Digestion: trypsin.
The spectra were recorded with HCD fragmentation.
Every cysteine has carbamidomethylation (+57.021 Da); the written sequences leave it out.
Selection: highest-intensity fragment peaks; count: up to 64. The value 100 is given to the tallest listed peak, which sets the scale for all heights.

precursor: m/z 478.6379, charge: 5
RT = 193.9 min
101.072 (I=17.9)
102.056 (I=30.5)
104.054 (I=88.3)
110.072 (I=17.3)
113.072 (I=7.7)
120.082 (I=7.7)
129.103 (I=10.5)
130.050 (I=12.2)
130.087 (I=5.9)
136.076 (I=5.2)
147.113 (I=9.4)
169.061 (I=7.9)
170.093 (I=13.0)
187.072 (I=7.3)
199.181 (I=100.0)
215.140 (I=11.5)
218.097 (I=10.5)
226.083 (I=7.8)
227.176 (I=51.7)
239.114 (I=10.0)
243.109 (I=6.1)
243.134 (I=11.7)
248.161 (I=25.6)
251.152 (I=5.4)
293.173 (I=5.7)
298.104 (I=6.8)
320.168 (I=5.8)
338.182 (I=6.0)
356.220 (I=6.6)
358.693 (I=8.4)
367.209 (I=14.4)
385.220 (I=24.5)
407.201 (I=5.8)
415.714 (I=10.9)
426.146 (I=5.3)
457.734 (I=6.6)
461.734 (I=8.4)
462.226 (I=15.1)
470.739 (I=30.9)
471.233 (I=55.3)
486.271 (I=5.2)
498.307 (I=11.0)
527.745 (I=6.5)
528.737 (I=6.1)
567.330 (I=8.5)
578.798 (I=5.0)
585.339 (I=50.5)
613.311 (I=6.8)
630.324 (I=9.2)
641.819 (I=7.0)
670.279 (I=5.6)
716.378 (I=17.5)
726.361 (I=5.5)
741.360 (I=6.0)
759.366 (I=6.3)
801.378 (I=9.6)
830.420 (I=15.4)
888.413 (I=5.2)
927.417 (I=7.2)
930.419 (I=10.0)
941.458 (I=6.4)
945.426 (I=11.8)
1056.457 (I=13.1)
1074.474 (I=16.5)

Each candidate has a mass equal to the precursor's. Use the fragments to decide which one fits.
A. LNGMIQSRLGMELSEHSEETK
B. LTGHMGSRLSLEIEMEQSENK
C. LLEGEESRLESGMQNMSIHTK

(C)
Matched b and y ions by option: 4 for A, 4 for B and 16 for C.

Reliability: very strong, 99%
Peak annotations:
147.113	y1
248.161	y2
385.220	y3
498.307	y4
585.339	y5
293.173	y5²⁺
716.378	y6
358.693	y6²⁺
830.420	y7
415.714	y7²⁺
320.168	y8³⁺
759.366	y20³⁺
227.176	b2
356.220	b3
457.734	b8²⁺
578.798	b10²⁺
129.103	y1-H2O
130.087	y1-NH3
367.209	y3-H2O
567.330	y5-H2O
407.201	y7-NH3²⁺
941.458	y8-NH3
470.739	y8-H2O²⁺
471.233	y8-NH3²⁺
613.311	b11-H2O²⁺
641.819	b12-H2O²⁺
199.181	a2
169.061	internal-EG-H2O
187.072	internal-EG
215.140	internal-LE-CO
239.114	internal-HT
243.109	internal-QN
243.134	internal-LE
251.152	internal-IH
338.182	internal-SIH
486.271	internal-ESRL
101.072	imm. Q
102.056	imm. E
104.054	imm. M
110.072	imm. H